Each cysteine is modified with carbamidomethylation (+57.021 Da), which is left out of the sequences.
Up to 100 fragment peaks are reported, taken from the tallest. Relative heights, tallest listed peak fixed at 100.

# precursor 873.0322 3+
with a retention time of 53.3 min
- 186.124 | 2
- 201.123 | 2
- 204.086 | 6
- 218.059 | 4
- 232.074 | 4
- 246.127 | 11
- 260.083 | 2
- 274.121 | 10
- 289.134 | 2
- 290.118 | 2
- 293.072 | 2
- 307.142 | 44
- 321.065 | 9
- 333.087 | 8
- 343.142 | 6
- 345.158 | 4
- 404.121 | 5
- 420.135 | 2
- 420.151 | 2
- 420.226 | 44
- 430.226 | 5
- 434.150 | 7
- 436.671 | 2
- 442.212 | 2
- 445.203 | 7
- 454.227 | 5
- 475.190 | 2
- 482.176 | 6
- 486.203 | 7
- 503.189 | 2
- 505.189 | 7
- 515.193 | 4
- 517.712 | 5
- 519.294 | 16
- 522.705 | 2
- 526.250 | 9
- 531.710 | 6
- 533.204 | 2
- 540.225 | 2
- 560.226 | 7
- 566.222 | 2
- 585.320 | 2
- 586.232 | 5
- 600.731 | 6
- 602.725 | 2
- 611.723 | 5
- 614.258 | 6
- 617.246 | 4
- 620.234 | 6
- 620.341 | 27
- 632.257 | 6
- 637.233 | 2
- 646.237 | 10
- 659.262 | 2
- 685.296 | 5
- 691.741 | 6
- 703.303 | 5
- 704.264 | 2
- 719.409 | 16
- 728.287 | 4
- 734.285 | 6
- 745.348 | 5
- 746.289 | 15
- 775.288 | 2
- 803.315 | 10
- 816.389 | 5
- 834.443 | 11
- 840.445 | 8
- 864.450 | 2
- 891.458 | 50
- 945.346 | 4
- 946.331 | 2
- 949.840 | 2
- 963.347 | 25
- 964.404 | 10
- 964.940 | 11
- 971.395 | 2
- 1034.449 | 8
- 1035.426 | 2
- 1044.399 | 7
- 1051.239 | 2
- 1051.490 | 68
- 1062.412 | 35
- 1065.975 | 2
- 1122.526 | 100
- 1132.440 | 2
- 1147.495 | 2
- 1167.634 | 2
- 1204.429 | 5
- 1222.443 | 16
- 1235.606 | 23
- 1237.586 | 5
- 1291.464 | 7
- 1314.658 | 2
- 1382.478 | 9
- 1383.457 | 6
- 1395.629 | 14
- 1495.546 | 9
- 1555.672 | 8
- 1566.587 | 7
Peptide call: SGDGKDGEGCVCCIACGDVTVICK
Confidence: 99%
Modifications: only the fixed ones
Formula: C101H169N31O40S5
Theoretical neutral mass: 2616.0747 Da
Precursor error: +0.0 ppm
Cleavages seen: 19 of 23
Residues whose order the peaks leave open: S1-D3, G4-K5, C23-K24
Fragment annotation: y2 at 307.142 | y3 at 420.226 | y4 at 519.294 | y5 at 620.341 | y6 at 719.409 | y7 at 834.443 | y8 at 891.458 | y9 at 1051.490 | y9++ at 526.250 | y10 at 1122.526 | y11 at 1235.606 | y12 at 1395.629 | y13 at 1555.672 | b3 at 260.083 | b5 at 445.203 | b6 at 560.226 | b7 at 617.246 | b8 at 746.289 | b9 at 803.315 | b10 at 963.347 | b10++ at 482.176 | b11 at 1062.412 | b11++ at 531.710 | b12 at 1222.443 | b12++ at 611.723 | b13 at 1382.478 | b13++ at 691.741 | b14 at 1495.546 | b15 at 1566.587 | b18++ at 949.840 | y2-H2O at 289.134 | y2-NH3 at 290.118 | y9-NH3 at 1034.449 | b8-H2O at 728.287 | b11-H2O at 1044.399 | b11-H2O++ at 522.705 | b12-H2O at 1204.429 | b12-H2O++ at 602.725 | b15-NH3++ at 775.288 | internal-GK at 186.124 | internal-VT at 201.123 | internal-GC at 218.059 | internal-AC at 232.074 | internal-CI-CO at 246.127 | internal-CI at 274.121 | internal-CC-CO at 293.072 | internal-CC at 321.065 | internal-CGD at 333.087 | internal-CIA at 345.158 | internal-GEGC at 404.121 | internal-CVC at 420.135 | internal-CCI at 434.150 | internal-CCIA at 505.189

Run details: Species sampled: Nasonia vitripennis. The sample was digested using trypsin. The data come from Q Exactive HF.